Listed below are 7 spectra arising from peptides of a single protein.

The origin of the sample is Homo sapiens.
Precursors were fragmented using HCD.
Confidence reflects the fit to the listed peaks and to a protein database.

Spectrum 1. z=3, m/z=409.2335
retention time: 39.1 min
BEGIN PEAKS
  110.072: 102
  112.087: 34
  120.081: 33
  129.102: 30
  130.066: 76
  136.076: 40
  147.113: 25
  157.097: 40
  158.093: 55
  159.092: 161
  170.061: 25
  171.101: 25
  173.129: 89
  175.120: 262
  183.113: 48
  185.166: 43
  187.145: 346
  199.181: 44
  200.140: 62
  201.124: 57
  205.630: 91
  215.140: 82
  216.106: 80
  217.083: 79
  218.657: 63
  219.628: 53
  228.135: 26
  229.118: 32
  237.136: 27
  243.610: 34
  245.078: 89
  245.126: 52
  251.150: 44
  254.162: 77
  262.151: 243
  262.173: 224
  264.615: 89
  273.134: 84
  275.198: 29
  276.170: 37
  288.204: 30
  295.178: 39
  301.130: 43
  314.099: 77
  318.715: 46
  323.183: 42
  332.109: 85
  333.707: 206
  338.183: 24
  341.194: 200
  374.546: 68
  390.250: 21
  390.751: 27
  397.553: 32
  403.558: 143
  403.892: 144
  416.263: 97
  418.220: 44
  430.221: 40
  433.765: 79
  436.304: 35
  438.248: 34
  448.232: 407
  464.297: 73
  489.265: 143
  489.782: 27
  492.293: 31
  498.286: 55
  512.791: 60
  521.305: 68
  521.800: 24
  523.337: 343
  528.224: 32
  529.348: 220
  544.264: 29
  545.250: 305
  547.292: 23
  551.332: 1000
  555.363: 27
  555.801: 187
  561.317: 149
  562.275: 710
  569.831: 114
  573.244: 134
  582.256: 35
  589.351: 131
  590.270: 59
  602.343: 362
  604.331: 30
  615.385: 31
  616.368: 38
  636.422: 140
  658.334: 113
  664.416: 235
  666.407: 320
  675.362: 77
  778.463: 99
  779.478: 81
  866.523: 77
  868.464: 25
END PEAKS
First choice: SPRPLLNWSR
Estimated probability: 0.99
Fragment annotation:
* 175.120 = y1+
* 262.151 = y2+
* 448.232 = y3+
* 562.275 = y4+
* 675.362 = y5+
* 338.183 = y5++
* 521.305 = y8++
* 569.831 = y9++
* 341.194 = b3+
* 171.101 = b3++
* 438.248 = b4+
* 219.628 = b4++
* 551.332 = b5+
* 276.170 = b5++
* 664.416 = b6+
* 778.463 = b7+
* 158.093 = y1-NH3+
* 245.126 = y2-NH3+
* 430.221 = y3-H2O+
* 216.106 = y3-NH3++
* 544.264 = y4-H2O+
* 545.250 = y4-NH3+
* 658.334 = y5-NH3+
* 868.464 = y7-NH3+
* 512.791 = y8-NH3++
* 561.317 = y9-NH3++
* 323.183 = b3-H2O+
* 157.097 = a2+
* 523.337 = a5+
* 636.422 = a6+
* 403.558 = prec-NH3+++
* 200.140 = int(LN-CO)
* 228.135 = int(LN)
* 254.162 = int(PR)
* 273.134 = int(NW-CO)
* 301.130 = int(NW)
* 464.297 = int(PRPL)
* 112.087 = imm(R-NH3)
* 159.092 = imm(W)
* 403.892 = prec-NH3+++ M+1

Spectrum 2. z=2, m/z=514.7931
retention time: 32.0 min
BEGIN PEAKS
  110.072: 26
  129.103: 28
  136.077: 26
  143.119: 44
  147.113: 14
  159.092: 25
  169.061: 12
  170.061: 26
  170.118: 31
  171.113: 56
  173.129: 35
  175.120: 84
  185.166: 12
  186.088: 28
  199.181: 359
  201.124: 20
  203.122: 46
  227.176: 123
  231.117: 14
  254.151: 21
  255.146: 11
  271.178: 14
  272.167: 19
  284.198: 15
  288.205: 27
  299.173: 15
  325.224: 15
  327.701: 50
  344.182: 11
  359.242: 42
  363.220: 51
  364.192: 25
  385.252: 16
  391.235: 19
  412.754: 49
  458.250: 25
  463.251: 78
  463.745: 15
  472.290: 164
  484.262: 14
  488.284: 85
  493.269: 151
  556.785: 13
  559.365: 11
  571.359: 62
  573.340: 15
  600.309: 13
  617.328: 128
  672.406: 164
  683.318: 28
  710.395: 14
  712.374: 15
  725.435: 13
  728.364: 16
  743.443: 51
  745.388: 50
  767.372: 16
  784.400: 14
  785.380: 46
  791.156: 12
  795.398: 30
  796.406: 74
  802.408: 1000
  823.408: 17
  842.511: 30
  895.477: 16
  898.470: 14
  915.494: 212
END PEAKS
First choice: ILGQEEALR
Estimated probability: 0.99
Fragment annotation:
* 175.120 = y1+
* 288.205 = y2+
* 359.242 = y3+
* 488.284 = y4+
* 617.328 = y5+
* 745.388 = y6+
* 802.408 = y7+
* 915.494 = y8+
* 458.250 = y8++
* 227.176 = b2+
* 284.198 = b3+
* 271.178 = y2-NH3+
* 728.364 = y6-NH3+
* 364.192 = y6-H2O++
* 784.400 = y7-H2O+
* 785.380 = y7-NH3+
* 898.470 = y8-NH3+
* 199.181 = a2+
* 143.119 = int(LG-CO)
* 171.113 = int(LG)
* 186.088 = int(GQ)
* 299.173 = int(LGQ)

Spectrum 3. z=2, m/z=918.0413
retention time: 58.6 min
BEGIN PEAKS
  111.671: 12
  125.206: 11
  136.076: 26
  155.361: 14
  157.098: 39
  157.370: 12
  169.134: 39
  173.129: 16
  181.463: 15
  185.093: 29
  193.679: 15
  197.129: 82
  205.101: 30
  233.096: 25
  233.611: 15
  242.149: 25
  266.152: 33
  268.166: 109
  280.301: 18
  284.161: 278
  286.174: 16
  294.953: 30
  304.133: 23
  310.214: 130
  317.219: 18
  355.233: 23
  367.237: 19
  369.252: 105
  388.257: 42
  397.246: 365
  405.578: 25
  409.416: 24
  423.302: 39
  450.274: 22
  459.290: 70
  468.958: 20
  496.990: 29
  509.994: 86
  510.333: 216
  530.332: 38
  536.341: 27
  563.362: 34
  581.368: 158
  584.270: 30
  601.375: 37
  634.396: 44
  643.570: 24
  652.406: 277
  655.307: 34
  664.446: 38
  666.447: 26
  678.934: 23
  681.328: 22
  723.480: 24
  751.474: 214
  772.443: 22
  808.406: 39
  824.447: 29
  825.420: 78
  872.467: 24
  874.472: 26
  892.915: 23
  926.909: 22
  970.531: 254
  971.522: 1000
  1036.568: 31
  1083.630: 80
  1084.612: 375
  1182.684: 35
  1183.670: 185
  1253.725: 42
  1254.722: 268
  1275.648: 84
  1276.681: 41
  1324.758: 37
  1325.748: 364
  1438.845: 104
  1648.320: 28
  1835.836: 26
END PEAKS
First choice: SPVLIAAVIPGSQ[+0.9840]AAAAGLK
Estimated probability: 0.99
Fragment annotation:
* 317.219 = y3+
* 388.257 = y4+
* 459.290 = y5+
* 530.332 = y6+
* 601.375 = y7+
* 874.472 = y10+
* 971.522 = y11+
* 1084.612 = y12+
* 1183.670 = y13+
* 1254.722 = y14+
* 1325.748 = y15+
* 1438.845 = y16+
* 185.093 = b2+
* 284.161 = b3+
* 397.246 = b4+
* 510.333 = b5+
* 581.368 = b6+
* 652.406 = b7+
* 751.474 = b8+
* 266.152 = b3-H2O+
* 563.362 = b6-H2O+
* 634.396 = b7-H2O+
* 157.098 = a2+
* 369.252 = a4+
* 723.480 = a8+
* 169.134 = int(PV-CO)
* 197.129 = int(PV)
* 242.149 = int(AAV)
* 268.166 = int(IPG)
* 310.214 = int(PVL)
* 355.233 = int(IAAV)
* 367.237 = int(VIPG)
* 423.302 = int(PVLI)

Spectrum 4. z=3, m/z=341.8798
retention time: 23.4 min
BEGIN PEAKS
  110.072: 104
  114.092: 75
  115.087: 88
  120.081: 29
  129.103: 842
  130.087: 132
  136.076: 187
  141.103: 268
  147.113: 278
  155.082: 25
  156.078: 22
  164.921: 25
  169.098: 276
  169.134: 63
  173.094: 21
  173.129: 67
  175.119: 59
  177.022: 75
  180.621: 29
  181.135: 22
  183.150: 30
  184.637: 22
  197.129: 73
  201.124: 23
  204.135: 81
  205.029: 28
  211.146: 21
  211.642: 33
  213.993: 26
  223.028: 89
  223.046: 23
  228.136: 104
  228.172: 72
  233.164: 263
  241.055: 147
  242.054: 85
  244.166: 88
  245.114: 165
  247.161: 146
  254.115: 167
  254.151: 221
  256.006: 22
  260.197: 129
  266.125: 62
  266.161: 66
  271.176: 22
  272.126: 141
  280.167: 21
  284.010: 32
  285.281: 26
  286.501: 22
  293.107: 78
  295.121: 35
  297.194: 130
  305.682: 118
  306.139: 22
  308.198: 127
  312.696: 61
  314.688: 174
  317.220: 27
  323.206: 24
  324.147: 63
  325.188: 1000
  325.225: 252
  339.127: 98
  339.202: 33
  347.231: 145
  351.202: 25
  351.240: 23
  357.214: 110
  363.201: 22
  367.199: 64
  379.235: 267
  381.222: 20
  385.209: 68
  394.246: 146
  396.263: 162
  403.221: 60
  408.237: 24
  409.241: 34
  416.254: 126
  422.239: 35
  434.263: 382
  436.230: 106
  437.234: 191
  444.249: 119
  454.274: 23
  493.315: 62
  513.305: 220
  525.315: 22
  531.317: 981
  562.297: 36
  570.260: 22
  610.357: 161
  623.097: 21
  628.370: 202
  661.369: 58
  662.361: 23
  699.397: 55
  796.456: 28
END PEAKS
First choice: VKPAPPSSLK
Estimated probability: 0.99
Fragment annotation:
* 147.113 = y1+
* 260.197 = y2+
* 347.231 = y3+
* 434.263 = y4+
* 531.317 = y5+
* 266.161 = y5++
* 628.370 = y6+
* 314.688 = y6++
* 796.456 = y8+
* 228.172 = b2+
* 325.225 = b3+
* 396.263 = b4+
* 493.315 = b5+
* 247.161 = b5++
* 339.202 = b7++
* 129.103 = y1-H2O+
* 130.087 = y1-NH3+
* 416.254 = y4-H2O+
* 513.305 = y5-H2O+
* 610.357 = y6-H2O+
* 305.682 = y6-H2O++
* 211.146 = b2-NH3+
* 308.198 = b3-NH3+
* 379.235 = b4-NH3+
* 254.115 = int(PSS-H2O)
* 272.126 = int(PSS)
* 297.194 = int(KPA)
* 363.201 = int(PAPP)
* 385.209 = int(PSSL)
* 394.246 = int(KPAP)

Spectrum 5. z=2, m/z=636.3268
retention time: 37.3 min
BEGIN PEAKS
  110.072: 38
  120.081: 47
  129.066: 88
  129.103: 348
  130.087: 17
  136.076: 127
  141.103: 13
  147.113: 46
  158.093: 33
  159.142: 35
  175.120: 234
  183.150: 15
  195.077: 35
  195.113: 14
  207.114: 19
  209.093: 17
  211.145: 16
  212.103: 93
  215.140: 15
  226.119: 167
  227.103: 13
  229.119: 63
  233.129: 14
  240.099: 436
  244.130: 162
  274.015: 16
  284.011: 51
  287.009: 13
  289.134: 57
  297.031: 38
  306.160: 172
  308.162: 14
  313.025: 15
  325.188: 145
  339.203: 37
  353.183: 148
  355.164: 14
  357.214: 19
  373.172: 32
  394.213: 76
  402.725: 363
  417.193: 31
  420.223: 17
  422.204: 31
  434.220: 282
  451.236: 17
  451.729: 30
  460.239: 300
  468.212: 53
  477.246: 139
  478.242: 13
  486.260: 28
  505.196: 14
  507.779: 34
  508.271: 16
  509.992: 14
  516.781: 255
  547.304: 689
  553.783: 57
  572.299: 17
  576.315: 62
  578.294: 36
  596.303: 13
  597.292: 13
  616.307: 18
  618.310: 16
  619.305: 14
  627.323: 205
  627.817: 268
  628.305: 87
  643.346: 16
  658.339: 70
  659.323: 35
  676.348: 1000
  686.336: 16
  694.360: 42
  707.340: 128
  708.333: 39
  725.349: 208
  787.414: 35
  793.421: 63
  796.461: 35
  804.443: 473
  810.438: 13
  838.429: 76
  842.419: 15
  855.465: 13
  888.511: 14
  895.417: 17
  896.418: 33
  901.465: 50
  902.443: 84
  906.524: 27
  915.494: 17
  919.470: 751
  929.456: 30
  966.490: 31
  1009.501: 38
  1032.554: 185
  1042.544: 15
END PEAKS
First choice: [-17.0265]-QQIDKELQMR
Estimated probability: 0.99
Fragment annotation:
* 175.120 = y1+
* 306.160 = y2+
* 434.220 = y3+
* 547.304 = y4+
* 676.348 = y5+
* 804.443 = y6+
* 402.725 = y6++
* 919.470 = y7+
* 460.239 = y7++
* 1032.554 = y8+
* 516.781 = y8++
* 240.099 = b2+
* 353.183 = b3+
* 468.212 = b4+
* 596.303 = b5+
* 725.349 = b6+
* 838.429 = b7+
* 966.490 = b8+
* 158.093 = y1-NH3+
* 289.134 = y2-NH3+
* 417.193 = y3-NH3+
* 658.339 = y5-H2O+
* 659.323 = y5-NH3+
* 787.414 = y6-NH3+
* 394.213 = y6-NH3++
* 901.465 = y7-H2O+
* 902.443 = y7-NH3+
* 451.236 = y7-H2O++
* 451.729 = y7-NH3++
* 507.779 = y8-H2O++
* 508.271 = y8-NH3++
* 572.299 = y9-NH3++
* 578.294 = b5-H2O+
* 707.340 = b6-H2O+
* 212.103 = a2+
* 325.188 = a3+
* 810.438 = a7+
* 627.323 = prec-H2O++
* 627.817 = prec-NH3++
* 229.119 = int(ID)
* 244.130 = int(DK)
* 355.164 = int(DKE-H2O)
* 357.214 = int(IDK)
* 373.172 = int(DKE)
* 486.260 = int(IDKE)

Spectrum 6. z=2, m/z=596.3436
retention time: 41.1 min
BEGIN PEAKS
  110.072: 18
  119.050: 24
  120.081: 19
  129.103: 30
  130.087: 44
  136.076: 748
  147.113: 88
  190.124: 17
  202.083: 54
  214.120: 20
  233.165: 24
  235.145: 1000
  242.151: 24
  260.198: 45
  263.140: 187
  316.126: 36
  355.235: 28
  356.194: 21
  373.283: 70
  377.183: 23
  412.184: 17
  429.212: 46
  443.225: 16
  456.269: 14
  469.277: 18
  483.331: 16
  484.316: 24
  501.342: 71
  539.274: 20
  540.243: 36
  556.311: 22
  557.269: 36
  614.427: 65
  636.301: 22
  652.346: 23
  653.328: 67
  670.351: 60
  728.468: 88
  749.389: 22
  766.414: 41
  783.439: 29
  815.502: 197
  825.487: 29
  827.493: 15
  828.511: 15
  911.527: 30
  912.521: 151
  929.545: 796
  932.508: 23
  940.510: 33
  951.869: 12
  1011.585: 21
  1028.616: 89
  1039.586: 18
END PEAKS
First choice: YVNSNLQLLK
Estimated probability: 0.99
Fragment annotation:
* 147.113 = y1+
* 260.198 = y2+
* 373.283 = y3+
* 501.342 = y4+
* 614.427 = y5+
* 728.468 = y6+
* 815.502 = y7+
* 929.545 = y8+
* 1028.616 = y9+
* 263.140 = b2+
* 377.183 = b3+
* 129.103 = y1-H2O+
* 130.087 = y1-NH3+
* 483.331 = y4-H2O+
* 484.316 = y4-NH3+
* 911.527 = y8-H2O+
* 912.521 = y8-NH3+
* 456.269 = y8-H2O++
* 1011.585 = y9-NH3+
* 235.145 = a2+
* 202.083 = int(NS)
* 214.120 = int(VN)
* 242.151 = int(LQ)
* 316.126 = int(NSN)
* 355.235 = int(LQL)
* 356.194 = int(NLQ)
* 429.212 = int(NSNL)
* 443.225 = int(SNLQ)
* 469.277 = int(NLQL)
* 136.076 = imm(Y)

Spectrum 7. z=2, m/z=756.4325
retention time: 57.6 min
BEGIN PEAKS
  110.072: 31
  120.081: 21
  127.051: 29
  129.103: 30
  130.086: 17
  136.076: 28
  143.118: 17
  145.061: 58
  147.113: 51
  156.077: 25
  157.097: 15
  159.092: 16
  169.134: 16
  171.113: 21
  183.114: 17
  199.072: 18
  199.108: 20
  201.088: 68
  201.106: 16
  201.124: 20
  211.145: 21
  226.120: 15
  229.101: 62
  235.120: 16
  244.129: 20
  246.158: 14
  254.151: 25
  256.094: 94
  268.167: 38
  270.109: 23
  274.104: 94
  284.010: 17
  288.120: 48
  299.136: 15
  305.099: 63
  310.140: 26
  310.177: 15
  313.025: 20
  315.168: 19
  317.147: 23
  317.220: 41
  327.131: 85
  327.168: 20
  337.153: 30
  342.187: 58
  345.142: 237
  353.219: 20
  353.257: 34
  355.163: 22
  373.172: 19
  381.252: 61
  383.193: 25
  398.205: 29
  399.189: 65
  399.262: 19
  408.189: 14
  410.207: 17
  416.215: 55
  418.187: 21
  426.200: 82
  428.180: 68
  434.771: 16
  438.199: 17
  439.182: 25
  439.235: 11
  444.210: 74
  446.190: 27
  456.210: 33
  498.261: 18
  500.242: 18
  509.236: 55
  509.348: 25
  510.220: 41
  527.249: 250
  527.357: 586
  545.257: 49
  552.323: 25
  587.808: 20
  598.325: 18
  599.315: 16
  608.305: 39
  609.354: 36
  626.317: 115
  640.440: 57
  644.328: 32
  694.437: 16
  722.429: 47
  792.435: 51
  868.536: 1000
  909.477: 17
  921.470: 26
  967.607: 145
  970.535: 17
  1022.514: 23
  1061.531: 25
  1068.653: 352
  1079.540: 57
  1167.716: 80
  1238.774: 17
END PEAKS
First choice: GSEAVTVPMIPLGLK
Estimated probability: 0.99
Fragment annotation:
* 147.113 = y1+
* 317.220 = y3+
* 527.357 = y5+
* 640.440 = y6+
* 868.536 = y8+
* 434.771 = y8++
* 967.607 = y9+
* 1068.653 = y10+
* 1167.716 = y11+
* 145.061 = b2+
* 274.104 = b3+
* 345.142 = b4+
* 444.210 = b5+
* 545.257 = b6+
* 644.328 = b7+
* 129.103 = y1-H2O+
* 130.086 = y1-NH3+
* 127.051 = b2-H2O+
* 256.094 = b3-H2O+
* 327.131 = b4-H2O+
* 426.200 = b5-H2O+
* 527.249 = b6-H2O+
* 626.317 = b7-H2O+
* 317.147 = a4+
* 416.215 = a5+
* 143.118 = int(AV-CO)
* 171.113 = int(AV)
* 183.114 = int(VT-H2O)
* 201.088 = int(EA)
* 201.106 = int(PM-CO)
* 201.124 = int(VT)
* 211.145 = int(IP)
* 229.101 = int(PM)
* 268.167 = int(PLG)
* 270.109 = int(SEA-H2O)
* 288.120 = int(SEA)
* 342.187 = int(PMI)
* 381.252 = int(IPLG)
* 552.323 = int(PMIPL)

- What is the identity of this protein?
  Rhophilin-1 (RHPN1, Q8TCX5).

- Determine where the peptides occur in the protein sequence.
  QQIDKELQMR (42-51), YVNSNLQLLK (76-85), GSEAVTVPMIPLGLK (101-115), ILGQEEALR (414-422), SPVLIAAVIPGSQAAAAGLK (531-550), SPRPLLNWSR (630-639), VKPAPPSSLK (656-665).

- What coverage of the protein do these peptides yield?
  13% of the protein: 84 of 670 residues.